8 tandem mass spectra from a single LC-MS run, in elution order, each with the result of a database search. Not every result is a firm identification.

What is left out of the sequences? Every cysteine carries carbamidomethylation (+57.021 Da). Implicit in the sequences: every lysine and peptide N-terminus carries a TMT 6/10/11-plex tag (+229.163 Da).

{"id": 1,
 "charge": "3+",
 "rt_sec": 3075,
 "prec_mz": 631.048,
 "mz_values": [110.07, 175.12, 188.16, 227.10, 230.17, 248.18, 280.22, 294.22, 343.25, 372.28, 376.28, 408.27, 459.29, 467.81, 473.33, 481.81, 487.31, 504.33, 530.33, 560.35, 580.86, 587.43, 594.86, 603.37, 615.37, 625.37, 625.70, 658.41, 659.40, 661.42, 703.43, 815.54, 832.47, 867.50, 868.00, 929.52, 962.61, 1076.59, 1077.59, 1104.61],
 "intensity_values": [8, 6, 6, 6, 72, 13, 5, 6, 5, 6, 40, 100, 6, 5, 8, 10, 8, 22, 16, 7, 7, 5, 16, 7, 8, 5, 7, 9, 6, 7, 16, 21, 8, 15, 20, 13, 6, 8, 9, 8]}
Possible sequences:
1. KLDFPEAQQK [0.99]
Fragment annotation: 376.28 is y1, 504.33 is y2, 703.43 is y4, 832.47 is y5, 929.52 is y6, 1076.59 is y7, 587.43 is b1, 294.22 is b1 2+, 815.54 is b3, 408.27 is b3 2+, 962.61 is b4, 481.81 is b4 2+, 530.33 is b5 2+, 594.86 is b6 2+, 487.31 is y2-NH3, 615.37 is y3-NH3, 625.37 is precursor-NH3 3+, 227.10 is PE internal, 230.17 is whole tag, 625.70 is precursor-NH3 3+ M+1, 1077.59 is y7 M+1

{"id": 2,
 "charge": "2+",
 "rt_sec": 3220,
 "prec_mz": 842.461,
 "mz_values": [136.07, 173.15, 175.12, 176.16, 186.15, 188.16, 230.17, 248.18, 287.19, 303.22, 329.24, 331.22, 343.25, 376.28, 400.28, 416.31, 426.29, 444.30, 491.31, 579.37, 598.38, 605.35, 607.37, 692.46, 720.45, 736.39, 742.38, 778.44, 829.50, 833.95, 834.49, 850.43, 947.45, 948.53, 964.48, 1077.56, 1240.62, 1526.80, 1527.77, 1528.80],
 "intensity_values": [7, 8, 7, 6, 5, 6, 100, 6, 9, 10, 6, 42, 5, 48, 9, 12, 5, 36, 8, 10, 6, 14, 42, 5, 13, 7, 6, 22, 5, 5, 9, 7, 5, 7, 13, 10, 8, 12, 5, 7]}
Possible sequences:
1. TIYINNMNDK [0.99]
Fragment annotation: 376.28 is y1, 491.31 is y2, 605.35 is y3, 736.39 is y4, 850.43 is y5, 964.48 is y6, 1077.56 is y7, 1240.62 is y8, 331.22 is b1, 444.30 is b2, 607.37 is b3, 720.45 is b4, 834.49 is b5, 948.53 is b6, 947.45 is y6-NH3, 426.29 is b2-H2O, 303.22 is a1, 416.31 is a2, 579.37 is a3, 692.46 is a4, 833.95 is precursor-NH3 2+, 136.07 is Imm-Y, 230.17 is whole tag

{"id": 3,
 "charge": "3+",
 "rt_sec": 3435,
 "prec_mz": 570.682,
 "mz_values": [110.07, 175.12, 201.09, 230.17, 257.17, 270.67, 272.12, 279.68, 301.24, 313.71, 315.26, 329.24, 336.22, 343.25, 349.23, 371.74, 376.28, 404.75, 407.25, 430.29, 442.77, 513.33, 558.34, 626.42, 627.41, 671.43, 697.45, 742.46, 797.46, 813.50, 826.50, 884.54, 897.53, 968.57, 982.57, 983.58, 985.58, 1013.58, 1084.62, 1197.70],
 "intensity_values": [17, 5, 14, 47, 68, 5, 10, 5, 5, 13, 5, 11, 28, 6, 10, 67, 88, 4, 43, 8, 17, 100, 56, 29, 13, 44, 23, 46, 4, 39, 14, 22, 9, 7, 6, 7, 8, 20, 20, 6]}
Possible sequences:
1. VTQLAAAEALHK [0.99]
Fragment annotation: 376.28 is y1, 513.33 is y2, 257.17 is y2 2+, 626.42 is y3, 313.71 is y3 2+, 697.45 is y4, 349.23 is y4 2+, 826.50 is y5, 897.53 is y6, 968.57 is y7, 329.24 is b1, 430.29 is b2, 558.34 is b3, 671.43 is b4, 742.46 is b5, 813.50 is b6, 884.54 is b7, 1013.58 is b8, 1084.62 is b9, 1197.70 is b10, 404.75 is y5-H2O 2+, 301.24 is a1, 985.58 is a8, 201.09 is AE internal, 272.12 is AAE internal, 110.07 is Imm-H, 230.17 is whole tag

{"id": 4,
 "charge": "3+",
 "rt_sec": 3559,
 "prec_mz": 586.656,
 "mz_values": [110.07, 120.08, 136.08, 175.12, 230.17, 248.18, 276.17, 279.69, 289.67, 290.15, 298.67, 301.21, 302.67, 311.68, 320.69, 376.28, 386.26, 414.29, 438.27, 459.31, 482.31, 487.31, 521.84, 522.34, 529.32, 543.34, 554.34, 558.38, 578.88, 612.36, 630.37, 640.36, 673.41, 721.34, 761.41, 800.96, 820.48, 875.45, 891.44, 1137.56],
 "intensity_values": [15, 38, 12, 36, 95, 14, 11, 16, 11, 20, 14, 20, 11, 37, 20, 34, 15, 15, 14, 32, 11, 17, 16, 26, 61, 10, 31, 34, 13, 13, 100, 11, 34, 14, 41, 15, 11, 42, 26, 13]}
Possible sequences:
1. AHTTLLGLANMETR selected as M+1 [0.90]
Fragment annotation: 175.12 is y1, 276.17 is y2, 721.34 is y6, 891.44 is y8, 301.21 is b1, 438.27 is b2, 640.36 is b4, 320.69 is b4 2+, 554.34 is b9 2+, 311.68 is b4-H2O 2+, 110.07 is Imm-H, 230.17 is whole tag

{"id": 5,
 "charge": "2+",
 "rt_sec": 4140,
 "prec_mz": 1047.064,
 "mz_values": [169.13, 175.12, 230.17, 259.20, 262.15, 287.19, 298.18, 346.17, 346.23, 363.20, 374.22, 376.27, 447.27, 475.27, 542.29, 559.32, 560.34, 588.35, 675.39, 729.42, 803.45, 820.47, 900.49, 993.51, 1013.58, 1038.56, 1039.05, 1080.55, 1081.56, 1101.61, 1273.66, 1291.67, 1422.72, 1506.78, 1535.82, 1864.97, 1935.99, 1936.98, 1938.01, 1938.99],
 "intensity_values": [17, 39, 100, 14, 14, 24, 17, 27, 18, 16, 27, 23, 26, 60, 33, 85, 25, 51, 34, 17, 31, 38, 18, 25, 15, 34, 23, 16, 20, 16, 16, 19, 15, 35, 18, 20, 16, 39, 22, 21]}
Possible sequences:
1. GSTLSQW(+3.99)SLGNGIPVTSR [0.90]
Fragment annotation: 175.12 is y1, 262.15 is y2, 363.20 is y3, 559.32 is y5, 729.42 is y7, 900.49 is y9, 1013.58 is y10, 287.19 is b1, 374.22 is b2, 475.27 is b3, 588.35 is b4, 675.39 is b5, 803.45 is b6, 993.51 is b7, 1080.55 is b8, 346.17 is y3-NH3, 542.29 is y5-NH3, 1273.66 is y12-NH3, 259.20 is a1, 346.23 is a2, 447.27 is a3, 1038.56 is precursor-NH3 2+, 298.18 is PVT internal, 230.17 is whole tag, 1081.56 is b8 M+1

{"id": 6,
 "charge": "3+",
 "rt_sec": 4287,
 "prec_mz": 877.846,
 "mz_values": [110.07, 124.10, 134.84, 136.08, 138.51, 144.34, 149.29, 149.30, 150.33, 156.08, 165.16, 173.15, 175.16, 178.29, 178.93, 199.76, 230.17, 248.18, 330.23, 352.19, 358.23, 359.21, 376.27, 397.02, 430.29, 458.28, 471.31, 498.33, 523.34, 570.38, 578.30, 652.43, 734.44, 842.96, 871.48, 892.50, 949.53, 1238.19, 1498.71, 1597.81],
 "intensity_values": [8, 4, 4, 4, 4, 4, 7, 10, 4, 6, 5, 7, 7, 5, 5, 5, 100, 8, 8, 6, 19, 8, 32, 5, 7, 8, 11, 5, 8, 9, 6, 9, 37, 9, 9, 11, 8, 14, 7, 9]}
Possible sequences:
1. QLVNGEINDDKVIPNFK selected as M+1 [0.98]
Fragment annotation: 376.27 is y1, 523.34 is y2, 734.44 is y4, 652.43 is y7 2+, 358.23 is b1, 471.31 is b2, 570.38 is b3, 842.96 is b11 2+, 892.50 is b12 2+, 330.23 is a1, 230.17 is whole tag

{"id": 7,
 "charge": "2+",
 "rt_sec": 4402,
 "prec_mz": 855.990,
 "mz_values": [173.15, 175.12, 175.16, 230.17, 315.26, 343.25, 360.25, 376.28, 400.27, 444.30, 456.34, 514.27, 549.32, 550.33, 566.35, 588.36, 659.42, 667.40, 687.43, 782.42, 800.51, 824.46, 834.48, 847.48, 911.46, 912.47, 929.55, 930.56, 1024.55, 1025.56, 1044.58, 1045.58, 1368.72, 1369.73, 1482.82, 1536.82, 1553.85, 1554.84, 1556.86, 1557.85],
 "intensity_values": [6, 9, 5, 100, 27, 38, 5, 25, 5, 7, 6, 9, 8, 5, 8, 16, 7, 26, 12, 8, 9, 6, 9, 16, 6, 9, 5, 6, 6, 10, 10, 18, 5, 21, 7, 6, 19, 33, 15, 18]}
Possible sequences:
1. LTGSVLEDTW(+3.99)K [0.90]
Fragment annotation: 376.28 is y1, 566.35 is y2, 667.40 is y3, 782.42 is y4, 911.46 is y5, 1024.55 is y6, 1368.72 is y10, 343.25 is b1, 444.30 is b2, 588.36 is b4, 687.43 is b5, 800.51 is b6, 929.55 is b7, 1044.58 is b8, 549.32 is y2-NH3, 315.26 is a1, 659.42 is a5, 847.48 is precursor-NH3 2+, 230.17 is whole tag

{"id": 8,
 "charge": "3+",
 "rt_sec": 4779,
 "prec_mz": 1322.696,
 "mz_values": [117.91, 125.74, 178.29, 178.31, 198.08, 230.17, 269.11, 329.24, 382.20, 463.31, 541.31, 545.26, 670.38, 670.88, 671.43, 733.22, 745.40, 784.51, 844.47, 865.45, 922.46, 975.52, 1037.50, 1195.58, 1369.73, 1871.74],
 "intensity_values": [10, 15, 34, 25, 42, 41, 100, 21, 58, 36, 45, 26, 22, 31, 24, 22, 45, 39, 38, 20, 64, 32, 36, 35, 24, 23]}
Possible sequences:
1. VTQILGAM(+15.99)ESQVGGGPAGPALPNGPLLGTN(+0.98)GATDDSK [0.55]
2. something else [0.45]
Fragment annotation: 463.31 is y2, 865.45 is y6, 922.46 is y7, 1037.50 is y8, 1195.58 is y10, 329.24 is b1, 671.43 is b4, 784.51 is b5, 230.17 is whole tag

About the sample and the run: Species listed for the study: Homo sapiens and Mus musculus. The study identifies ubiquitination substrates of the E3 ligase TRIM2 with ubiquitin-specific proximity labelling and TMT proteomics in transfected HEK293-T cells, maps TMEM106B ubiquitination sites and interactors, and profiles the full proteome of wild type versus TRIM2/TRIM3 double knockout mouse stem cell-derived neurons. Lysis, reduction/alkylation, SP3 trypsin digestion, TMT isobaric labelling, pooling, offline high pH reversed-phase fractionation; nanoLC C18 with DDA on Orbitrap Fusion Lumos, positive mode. The sample: method: TMT isobaric labelling, high pH reversed-phase fractionation, nanoLC-MS/MS DDA; fraction: fraction 3. Protein digestion was performed with trypsin. Fragment ions were generated by HCD.